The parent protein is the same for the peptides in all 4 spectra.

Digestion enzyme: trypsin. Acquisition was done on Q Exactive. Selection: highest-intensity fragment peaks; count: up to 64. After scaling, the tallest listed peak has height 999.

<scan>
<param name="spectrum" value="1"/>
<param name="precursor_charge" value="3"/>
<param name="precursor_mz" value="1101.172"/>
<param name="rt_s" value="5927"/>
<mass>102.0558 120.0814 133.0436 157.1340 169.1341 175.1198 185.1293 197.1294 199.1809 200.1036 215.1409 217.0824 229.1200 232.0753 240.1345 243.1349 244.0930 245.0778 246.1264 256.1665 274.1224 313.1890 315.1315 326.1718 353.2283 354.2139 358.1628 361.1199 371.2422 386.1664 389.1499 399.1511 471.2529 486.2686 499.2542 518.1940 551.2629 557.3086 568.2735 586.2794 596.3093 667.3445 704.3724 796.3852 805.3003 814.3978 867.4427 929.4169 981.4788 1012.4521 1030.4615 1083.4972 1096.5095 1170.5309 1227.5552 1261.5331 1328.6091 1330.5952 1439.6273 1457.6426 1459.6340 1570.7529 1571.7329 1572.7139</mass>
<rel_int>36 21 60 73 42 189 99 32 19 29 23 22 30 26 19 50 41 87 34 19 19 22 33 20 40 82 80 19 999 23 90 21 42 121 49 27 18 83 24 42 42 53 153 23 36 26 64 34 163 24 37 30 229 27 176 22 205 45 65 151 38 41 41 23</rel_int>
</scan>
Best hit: ALADGASVEDTAC[+57.0215]IDELLETMDNYFADPVR [very strong, 99%]
Identified fragments: y1+ = 175.12, y3+ = 371.24, y4+ = 486.27, y5+ = 557.31, y6+ = 704.37, y7+ = 867.44, y8+ = 981.48, y9+ = 1096.51, y10+ = 1227.56, y11+ = 1328.61, y12+ = 1457.64, b2+ = 185.13, b3+ = 256.17, b6+ = 499.25, b7+ = 586.28, b9+ = 814.40, b10+ = 929.42, b11+ = 1030.46, b13+ = 1261.53, y3-H2O+ = 353.23, y3-NH3+ = 354.21, y12-H2O+ = 1439.63, b7-H2O+ = 568.27, b8-H2O+ = 667.34, b9-H2O+ = 796.39, b11-H2O+ = 1012.45, b12-H2O+ = 1083.50, a2+ = 157.13, internal PV-CO = 169.13, internal PV = 197.13, internal EL-CO = 215.14, internal DT = 217.08, internal VE = 229.12, internal AC[+57.0215] = 232.08, internal EL = 243.13, internal ADG = 244.09, internal ED = 245.08, internal C[+57.0215]I-CO = 246.13, internal C[+57.0215]I = 274.12, internal ADGA = 315.13, internal IDE = 358.16, internal MDN = 361.12, internal C[+57.0215]ID = 389.15, internal C[+57.0215]IDE = 518.19, E immonium = 102.06, F immonium = 120.08, C(cam) immonium = 133.04

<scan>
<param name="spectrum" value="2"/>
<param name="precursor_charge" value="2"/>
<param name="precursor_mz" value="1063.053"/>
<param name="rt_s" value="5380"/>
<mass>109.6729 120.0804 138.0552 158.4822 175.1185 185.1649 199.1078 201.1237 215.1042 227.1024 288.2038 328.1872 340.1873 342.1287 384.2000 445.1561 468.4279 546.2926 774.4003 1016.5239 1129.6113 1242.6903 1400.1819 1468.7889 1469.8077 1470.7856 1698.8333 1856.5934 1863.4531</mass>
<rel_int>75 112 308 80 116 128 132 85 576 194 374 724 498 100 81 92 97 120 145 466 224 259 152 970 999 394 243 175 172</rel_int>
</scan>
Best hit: VDLVDDPELIELVEEEIR [very strong, 99%]
Identified fragments: y1+ = 175.12, y2+ = 288.20, y4+ = 546.29, y6+ = 774.40, y8+ = 1016.52, y9+ = 1129.61, y10+ = 1242.69, y12+ = 1468.79, y14+ = 1698.83, b2+ = 215.10, b3+ = 328.19, internal PE-CO = 199.11, internal PE = 227.10, internal PEL = 340.19, internal DPE = 342.13

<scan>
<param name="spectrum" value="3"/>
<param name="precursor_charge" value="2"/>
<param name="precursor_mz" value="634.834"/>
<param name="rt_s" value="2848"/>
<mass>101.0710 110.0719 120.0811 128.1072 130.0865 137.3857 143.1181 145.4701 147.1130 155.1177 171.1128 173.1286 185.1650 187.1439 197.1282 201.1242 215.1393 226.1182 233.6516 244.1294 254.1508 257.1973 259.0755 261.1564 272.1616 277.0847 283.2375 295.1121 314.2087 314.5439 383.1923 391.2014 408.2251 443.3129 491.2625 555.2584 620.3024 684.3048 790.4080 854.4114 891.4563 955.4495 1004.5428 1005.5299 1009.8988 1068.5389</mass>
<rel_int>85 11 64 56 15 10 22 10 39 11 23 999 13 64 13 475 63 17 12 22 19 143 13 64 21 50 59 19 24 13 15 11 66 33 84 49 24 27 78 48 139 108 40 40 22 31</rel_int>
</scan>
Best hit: TVITGIEM[+15.9949]FNK [very strong, 99%]
Identified fragments: y1+ = 147.11, y2+ = 261.16, y3+ = 408.23, y4+ = 555.26, y5+ = 684.30, y7+ = 854.41, y8+ = 955.45, y9+ = 1068.54, b2+ = 201.12, b3+ = 314.21, y1-NH3+ = 130.09, y2-NH3+ = 244.13, y3-NH3+ = 391.20, y4-CH4SO+ = 491.26, y5-CH4SO+ = 620.30, y7-CH4SO+ = 790.41, y8-CH4SO+ = 891.46, y9-CH4SO+ = 1004.54, a2+ = 173.13, internal GI-CO = 143.12, internal GI = 171.11, internal IT-CO = 187.14, internal IT-H2O = 197.13, internal IT = 215.14, internal ITG-H2O = 254.15, internal EM[+15.9949]-H2O = 259.08, internal ITG = 272.16, internal EM[+15.9949] = 277.08, internal M[+15.9949]F = 295.11, F immonium = 120.08

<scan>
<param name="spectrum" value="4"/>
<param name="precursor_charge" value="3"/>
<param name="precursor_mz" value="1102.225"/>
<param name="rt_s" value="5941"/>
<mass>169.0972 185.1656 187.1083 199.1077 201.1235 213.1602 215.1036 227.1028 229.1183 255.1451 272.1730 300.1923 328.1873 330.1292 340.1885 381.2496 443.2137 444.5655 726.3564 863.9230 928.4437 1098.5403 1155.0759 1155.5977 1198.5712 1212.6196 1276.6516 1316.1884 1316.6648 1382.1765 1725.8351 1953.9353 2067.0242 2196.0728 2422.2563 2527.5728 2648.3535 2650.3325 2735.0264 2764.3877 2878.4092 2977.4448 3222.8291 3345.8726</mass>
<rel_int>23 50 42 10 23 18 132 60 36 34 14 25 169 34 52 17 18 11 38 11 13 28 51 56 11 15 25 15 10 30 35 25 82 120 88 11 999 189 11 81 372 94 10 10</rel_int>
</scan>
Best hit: VDLVDDPELIELVEEEIRETLESYGFPR [very strong, 99%]
Identified fragments: y2+ = 272.17, y6+ = 726.36, y10+ = 1198.57, y14+ = 1725.84, y16+ = 1953.94, y17+ = 2067.02, y18+ = 2196.07, y18++ = 1098.54, y19++ = 1155.08, y20+ = 2422.26, y22+ = 2648.35, y23++ = 1382.18, y24+ = 2878.41, y25+ = 2977.44, b2+ = 215.10, b3+ = 328.19, y2-NH3+ = 255.15, y22-NH3++ = 1316.19, a2+ = 187.11, a3+ = 300.19, internal LV-CO = 185.17, internal PE-CO = 199.11, internal DL-CO = 201.12, internal LV = 213.16, internal PE = 227.10, internal DL = 229.12, internal VDD = 330.13, internal PEL = 340.19, internal DLVD = 443.21

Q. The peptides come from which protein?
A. Elongation factor Tu (tuf, A0AA87NW34, Treponema medium).

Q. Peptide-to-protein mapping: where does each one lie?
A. VDLVDDPELIELVEEEIR (138-155), VDLVDDPELIELVEEEIRETLESYGFPR (138-165), ALADGASVEDTACIDELLETMDNYFADPVR (177-206), TVITGIEMFNK (255-265).

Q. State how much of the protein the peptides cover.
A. They cover 69 of 395 residues (17%).